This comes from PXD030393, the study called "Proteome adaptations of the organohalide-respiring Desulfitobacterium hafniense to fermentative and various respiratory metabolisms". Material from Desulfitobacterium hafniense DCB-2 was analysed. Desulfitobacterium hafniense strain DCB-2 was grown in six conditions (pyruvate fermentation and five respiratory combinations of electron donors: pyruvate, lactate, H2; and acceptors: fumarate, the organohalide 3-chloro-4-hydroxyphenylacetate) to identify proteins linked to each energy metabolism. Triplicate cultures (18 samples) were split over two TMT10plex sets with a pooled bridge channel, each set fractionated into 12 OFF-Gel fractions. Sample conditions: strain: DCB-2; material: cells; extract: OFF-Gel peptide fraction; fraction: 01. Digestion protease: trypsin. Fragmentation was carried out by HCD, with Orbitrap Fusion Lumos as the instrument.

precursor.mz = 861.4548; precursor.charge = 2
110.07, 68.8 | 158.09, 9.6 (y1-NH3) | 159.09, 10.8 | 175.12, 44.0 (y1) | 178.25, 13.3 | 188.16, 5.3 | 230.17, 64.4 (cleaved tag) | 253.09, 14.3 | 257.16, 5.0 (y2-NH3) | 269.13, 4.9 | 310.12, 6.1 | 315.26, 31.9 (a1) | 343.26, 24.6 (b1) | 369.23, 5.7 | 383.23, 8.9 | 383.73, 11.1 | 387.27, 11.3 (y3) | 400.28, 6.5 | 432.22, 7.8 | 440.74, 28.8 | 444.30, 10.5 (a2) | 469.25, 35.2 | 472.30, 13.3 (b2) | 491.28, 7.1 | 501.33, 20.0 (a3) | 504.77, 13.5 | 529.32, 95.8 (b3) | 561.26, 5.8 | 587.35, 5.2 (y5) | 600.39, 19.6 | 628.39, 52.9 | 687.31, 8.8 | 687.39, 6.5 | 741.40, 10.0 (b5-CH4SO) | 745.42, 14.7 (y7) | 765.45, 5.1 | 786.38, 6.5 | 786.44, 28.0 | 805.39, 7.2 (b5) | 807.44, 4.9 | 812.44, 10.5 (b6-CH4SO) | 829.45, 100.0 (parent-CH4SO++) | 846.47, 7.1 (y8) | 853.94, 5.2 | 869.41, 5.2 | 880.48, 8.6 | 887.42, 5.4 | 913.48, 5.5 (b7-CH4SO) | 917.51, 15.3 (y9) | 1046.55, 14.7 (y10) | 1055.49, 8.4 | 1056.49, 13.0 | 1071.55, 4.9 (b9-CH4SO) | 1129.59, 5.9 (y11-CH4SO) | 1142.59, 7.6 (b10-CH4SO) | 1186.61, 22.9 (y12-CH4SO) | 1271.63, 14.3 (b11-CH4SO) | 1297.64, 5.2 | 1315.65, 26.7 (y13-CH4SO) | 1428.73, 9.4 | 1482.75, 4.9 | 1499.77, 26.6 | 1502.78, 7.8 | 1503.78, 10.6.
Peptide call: (tmt)-IEGM(ox)EATGTAQ(deam)IVR, 98%
Modifications: a TMT 6/10/11-plex tag on the N-terminus, oxidation on M4 and deamidation on Q11; Formula: C69[13C]4H125N18[15N]O26S; Precursor mass error: +4.8 ppm; Matched intensity: 55%; Bonds covered: 10 of 13; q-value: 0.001; From protein: Elongation factor G (fusA, B8G1W3); Species: Desulfitobacterium hafniense; Precursor neutral mass: 1720.895 Da; Order taken from the database: G8-T9, A10-Q11, I12-V13